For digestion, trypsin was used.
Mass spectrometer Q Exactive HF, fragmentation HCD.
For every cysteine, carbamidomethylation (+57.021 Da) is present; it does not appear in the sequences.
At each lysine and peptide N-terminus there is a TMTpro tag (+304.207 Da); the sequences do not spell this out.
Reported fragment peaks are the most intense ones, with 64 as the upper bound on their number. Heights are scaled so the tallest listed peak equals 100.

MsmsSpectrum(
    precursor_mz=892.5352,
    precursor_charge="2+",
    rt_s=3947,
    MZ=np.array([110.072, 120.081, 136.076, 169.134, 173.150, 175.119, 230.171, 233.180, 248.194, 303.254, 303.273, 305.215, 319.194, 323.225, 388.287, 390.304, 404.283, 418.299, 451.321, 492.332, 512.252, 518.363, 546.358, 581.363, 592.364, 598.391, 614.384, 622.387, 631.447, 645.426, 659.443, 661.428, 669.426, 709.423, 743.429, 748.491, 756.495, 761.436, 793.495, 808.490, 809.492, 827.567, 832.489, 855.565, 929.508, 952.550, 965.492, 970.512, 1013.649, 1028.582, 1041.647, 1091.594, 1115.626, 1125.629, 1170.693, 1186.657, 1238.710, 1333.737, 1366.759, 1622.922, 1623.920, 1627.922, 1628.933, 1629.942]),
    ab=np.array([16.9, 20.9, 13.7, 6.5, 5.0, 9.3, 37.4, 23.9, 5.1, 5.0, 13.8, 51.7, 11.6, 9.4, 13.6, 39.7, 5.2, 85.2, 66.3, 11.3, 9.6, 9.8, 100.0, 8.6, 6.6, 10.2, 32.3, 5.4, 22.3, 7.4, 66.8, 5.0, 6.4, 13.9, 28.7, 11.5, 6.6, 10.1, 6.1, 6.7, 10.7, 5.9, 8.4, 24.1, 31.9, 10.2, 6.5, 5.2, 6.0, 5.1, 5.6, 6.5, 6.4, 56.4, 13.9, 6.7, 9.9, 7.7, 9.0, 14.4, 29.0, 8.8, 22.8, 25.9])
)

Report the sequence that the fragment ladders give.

The precursor's neutral mass is 1783.056 Da, given m/z 892.5352 and charge 2+.

y-ion ladder, read starting at the C-terminus, from H2O plus a proton (19.018):
y1 451.321: +432.303 = K(+304.21)
y2 614.384: +163.063 = Y
y3 743.429: +129.045 = E
y4 929.508: +186.079 = W
y5 1028.582: +99.074 = V
y6 1125.629: +97.047 = P
y7 1238.710: +113.081 = L/I
y8 1366.759: +128.049 = Q
Interval from the last y ion to the full peptide (MH+): 417.30 = L/I with the terminal +304.21

With a proton (1.007) as the starting point, the b ladder from the N-terminus reads:
b1 418.299: +417.292 = L/I with the terminal +304.21
b2 546.358: +128.059 = Q
b3 659.443: +113.085 = L/I
b4 756.495: +97.052 = P
b5 855.565: +99.070 = V
b6 1041.647: +186.082 = W
b7 1170.693: +129.046 = E
Remainder from the last b ion to MH+ minus water: 595.36 = possibly K(+304.21) + Y (order not shown)

The match is the peptide LQLPVWEYK. Its calculated mass is 1783.053 Da. The steps do not tell L from I, so the letters chosen there are not shown by the ladders.

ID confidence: 0.99
Assignments: 136.076 (immonium Y), 305.215 (intact tag), 390.304 (a1), 418.299 (b1), 451.321 (y1), 512.252 (internal-PVWE), 518.363 (a2), 546.358 (b2), 614.384 (y2), 631.447 (a3), 659.443 (b3), 743.429 (y3), 756.495 (b4), 827.567 (a5), 855.565 (b5), 929.508 (y4), 1013.649 (a6), 1028.582 (y5), 1041.647 (b6), 1125.629 (y6), 1170.693 (b7), 1238.710 (y7), 1366.759 (y8)